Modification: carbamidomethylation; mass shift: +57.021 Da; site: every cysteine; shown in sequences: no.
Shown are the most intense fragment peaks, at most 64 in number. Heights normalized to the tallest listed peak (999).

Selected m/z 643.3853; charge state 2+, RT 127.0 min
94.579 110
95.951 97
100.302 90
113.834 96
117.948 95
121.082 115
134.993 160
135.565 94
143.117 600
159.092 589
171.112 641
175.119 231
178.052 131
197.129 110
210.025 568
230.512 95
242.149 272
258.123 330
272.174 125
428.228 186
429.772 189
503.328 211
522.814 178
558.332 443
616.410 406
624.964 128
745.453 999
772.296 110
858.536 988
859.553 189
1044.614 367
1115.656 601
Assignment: AVAWIELLSKR
Estimated confidence: 0.99
Elemental formula: C60H100N16O15
Precursor mass error: +0.5 ppm
Intensity explained: 76%
Bond coverage: 7 of 10
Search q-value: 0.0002
Precursor neutral mass: 1284.756 Da
Order not shown by the fragments: A1-V2, L8-K10
Peak assignments: y1 +R at 175.12, y4 +LSK at 503.33, y5 +L at 616.41, y6 +E at 745.45, y7 +I at 858.54, y7^2 at 429.77, y8 +W at 1044.61, y8^2 at 522.81, y9 +A at 1115.66, y9^2 at 558.33, b2 +AV at 171.11, b3 +A at 242.15, b4 +W at 428.23, a2 at 143.12, int AW at 258.12, immonium W at 159.09

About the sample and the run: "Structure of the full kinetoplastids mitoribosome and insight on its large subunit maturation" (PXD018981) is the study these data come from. The study covers Leishmania tarentolae and Trypanosoma cruzi cruzi. Cryo-EM study of mitoribosomes purified from the kinetoplastid parasites Leishmania tarentolae and Trypanosoma cruzi. Proteomics of the purified mitoribosome samples identifies their protein composition. The two species are analysed separately, without a treatment comparison. Digestion enzyme: trypsin. Acquisition was done on Q Exactive.